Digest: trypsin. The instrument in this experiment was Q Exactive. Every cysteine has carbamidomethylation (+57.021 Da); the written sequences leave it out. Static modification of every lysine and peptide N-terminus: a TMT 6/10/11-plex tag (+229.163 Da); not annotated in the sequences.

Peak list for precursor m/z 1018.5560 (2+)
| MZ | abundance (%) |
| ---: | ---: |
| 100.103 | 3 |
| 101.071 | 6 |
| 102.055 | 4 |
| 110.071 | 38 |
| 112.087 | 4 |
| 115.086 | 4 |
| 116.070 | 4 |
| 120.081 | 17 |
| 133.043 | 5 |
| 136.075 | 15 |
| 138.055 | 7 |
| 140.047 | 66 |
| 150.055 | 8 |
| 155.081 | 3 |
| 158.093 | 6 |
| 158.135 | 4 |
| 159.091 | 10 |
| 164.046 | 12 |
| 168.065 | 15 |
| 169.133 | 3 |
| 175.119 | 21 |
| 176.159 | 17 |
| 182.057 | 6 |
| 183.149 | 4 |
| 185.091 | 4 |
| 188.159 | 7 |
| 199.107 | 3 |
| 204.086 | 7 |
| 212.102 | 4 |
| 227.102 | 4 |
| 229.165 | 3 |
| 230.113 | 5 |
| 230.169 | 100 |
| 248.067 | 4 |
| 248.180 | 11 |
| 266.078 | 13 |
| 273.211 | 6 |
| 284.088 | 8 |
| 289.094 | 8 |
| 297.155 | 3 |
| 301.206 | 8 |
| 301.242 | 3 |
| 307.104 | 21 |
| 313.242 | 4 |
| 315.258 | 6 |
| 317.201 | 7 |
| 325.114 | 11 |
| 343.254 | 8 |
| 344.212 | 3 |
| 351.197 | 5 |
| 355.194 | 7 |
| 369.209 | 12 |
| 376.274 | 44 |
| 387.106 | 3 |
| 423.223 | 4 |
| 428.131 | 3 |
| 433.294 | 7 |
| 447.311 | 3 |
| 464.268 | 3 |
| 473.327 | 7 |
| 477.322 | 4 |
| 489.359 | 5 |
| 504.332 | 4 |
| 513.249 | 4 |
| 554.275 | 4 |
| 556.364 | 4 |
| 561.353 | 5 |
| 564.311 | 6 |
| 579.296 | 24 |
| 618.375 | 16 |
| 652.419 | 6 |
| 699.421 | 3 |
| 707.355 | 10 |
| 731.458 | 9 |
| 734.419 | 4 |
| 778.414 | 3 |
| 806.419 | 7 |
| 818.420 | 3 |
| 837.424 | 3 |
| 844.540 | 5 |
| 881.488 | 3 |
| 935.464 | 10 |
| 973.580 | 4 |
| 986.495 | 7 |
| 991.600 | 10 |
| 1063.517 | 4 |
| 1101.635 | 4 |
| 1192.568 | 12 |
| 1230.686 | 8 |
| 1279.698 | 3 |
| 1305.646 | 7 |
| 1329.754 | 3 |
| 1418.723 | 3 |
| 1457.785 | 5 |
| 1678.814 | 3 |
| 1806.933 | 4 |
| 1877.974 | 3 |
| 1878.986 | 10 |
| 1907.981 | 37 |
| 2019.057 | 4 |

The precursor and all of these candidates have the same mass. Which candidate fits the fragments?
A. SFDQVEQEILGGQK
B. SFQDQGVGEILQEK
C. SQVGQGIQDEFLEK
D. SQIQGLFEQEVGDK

The answer is A. The b and y ions that match come to 20 for A, 5 for B, 3 for C and 2 for D.

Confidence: very high
Assignments:
m/z 101.071: immonium Q
m/z 102.055: immonium E
m/z 120.081: immonium F
m/z 230.169: cleaved tag
m/z 317.201: b_1
m/z 376.274: y_1
m/z 464.268: b_2
m/z 504.332: y_2
m/z 561.353: y_3
m/z 579.296: b_3
m/z 618.375: y_4
m/z 707.355: b_4
m/z 731.458: y_5
m/z 778.414: y_12-NH3++
m/z 806.419: b_5
m/z 844.540: y_6
m/z 935.464: b_6
m/z 973.580: y_7
m/z 1063.517: b_7
m/z 1101.635: y_8
m/z 1192.568: b_8
m/z 1230.686: y_9
m/z 1305.646: b_9
m/z 1329.754: y_10
m/z 1418.723: b_10